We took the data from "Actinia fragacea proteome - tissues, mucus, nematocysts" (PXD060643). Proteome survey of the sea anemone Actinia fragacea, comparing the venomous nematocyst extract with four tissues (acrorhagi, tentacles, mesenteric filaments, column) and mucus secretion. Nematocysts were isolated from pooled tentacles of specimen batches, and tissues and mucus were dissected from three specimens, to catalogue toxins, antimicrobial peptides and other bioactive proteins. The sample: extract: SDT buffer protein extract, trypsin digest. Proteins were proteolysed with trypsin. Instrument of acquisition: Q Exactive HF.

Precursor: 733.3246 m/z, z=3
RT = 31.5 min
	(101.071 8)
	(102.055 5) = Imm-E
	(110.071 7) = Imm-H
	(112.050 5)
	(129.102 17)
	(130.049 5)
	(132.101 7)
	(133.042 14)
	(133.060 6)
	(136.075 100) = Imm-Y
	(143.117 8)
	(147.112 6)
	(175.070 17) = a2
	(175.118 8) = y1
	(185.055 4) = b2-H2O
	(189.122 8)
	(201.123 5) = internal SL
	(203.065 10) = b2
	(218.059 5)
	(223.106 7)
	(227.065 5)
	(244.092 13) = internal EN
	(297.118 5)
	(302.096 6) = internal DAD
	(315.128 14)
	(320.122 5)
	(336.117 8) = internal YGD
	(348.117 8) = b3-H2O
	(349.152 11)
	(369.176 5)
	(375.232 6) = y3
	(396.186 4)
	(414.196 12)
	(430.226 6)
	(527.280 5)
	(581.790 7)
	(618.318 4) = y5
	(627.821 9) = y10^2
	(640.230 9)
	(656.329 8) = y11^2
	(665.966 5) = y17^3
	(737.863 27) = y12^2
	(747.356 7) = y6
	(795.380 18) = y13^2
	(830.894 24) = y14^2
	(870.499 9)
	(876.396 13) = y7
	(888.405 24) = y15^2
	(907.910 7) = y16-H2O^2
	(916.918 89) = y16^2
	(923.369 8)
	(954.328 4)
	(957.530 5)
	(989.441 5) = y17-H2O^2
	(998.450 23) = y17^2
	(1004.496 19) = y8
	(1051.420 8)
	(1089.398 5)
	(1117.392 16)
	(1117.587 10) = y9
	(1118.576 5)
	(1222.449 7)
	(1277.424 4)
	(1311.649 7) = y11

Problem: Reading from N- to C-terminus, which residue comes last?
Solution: The residue is arginine (R).

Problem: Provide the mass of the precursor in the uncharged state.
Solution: 2196.952 Da [(m/z − 1.00728) × 3].

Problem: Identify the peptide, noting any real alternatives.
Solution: DSYGDADYGHLKEENESLR 99%